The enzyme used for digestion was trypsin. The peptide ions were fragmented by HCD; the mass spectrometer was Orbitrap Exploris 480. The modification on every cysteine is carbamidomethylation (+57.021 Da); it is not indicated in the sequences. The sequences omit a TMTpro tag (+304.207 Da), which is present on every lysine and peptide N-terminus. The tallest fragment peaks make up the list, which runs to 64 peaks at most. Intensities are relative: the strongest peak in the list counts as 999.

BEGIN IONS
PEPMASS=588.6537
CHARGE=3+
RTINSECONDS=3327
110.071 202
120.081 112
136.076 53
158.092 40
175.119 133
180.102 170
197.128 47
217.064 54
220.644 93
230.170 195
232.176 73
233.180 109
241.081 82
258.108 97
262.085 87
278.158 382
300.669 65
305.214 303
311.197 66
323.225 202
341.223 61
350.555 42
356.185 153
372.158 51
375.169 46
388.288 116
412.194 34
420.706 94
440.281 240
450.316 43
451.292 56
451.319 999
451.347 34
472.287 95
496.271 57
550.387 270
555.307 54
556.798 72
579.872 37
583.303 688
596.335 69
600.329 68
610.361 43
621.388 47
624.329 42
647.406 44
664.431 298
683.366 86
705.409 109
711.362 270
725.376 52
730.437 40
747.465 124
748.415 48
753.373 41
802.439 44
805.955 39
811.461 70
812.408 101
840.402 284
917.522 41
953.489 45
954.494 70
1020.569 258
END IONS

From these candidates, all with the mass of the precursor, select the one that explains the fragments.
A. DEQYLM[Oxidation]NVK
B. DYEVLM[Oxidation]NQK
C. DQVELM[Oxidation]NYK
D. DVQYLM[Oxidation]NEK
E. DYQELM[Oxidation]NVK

DYQELM[Oxidation]NVK, listed as E. Matching the b and y ions to the spectrum gives 6 for A, 2 for B, 1 for C, 1 for D and 8 for E.

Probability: 0.99
Fragment matches: [(451.319, "y1"), (550.387, "y2"), (664.431, "y3"), (811.461, "y4"), (583.303, "b2"), (711.362, "b3"), (840.402, "b4"), (953.489, "b5"), (647.406, "y3-NH3"), (747.465, "y4-CH4SO"), (555.307, "a2"), (683.366, "a3"), (812.408, "a4"), (375.169, "LM[Oxidation]N internal"), (136.076, "imm Y"), (305.214, "whole tag")]